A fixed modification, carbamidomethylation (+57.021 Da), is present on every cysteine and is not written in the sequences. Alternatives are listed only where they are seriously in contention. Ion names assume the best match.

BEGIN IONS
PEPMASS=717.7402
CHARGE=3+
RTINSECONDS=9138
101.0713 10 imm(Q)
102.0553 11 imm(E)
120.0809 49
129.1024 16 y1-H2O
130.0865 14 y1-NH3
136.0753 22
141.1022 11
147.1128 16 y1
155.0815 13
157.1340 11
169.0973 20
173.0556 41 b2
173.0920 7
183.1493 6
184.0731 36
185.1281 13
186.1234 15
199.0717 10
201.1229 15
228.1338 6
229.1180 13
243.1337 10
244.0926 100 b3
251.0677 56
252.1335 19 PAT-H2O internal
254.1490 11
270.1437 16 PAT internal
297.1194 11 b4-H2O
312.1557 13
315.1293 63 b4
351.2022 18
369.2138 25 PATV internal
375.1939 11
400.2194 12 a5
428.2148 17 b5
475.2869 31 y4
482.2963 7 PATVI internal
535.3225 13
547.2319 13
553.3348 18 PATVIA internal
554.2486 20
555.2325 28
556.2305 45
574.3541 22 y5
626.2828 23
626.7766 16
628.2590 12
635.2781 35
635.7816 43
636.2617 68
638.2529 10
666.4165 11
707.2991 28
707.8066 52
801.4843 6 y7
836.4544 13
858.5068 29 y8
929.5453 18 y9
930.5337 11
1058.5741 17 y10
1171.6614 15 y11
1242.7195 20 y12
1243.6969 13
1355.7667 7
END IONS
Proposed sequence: DGAALPATVIALEAGNIVTQVK, secure, 99%
Mods: none
Monoisotopic mass: 2150.1947 Da
Share of listed intensity explained: 40%
Bonds covered: 13 of 21
Protein: Large ribosomal subunit protein uL3c (D9Q98_004184, A0A9D4YYE1)
Location: 57-78
Observed mass: 2150.199 Da

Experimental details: Species sampled: Chlorella vulgaris. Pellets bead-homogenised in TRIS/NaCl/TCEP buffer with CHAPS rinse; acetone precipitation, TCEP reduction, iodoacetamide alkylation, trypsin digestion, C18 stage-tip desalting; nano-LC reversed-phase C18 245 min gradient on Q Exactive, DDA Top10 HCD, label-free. Sample conditions: material: whole cells; treatment: spark discharge; extract: pellet; time: directly processed. Enzyme: trypsin. Tandem mass spectra were obtained on Q Exactive by means of HCD fragmentation.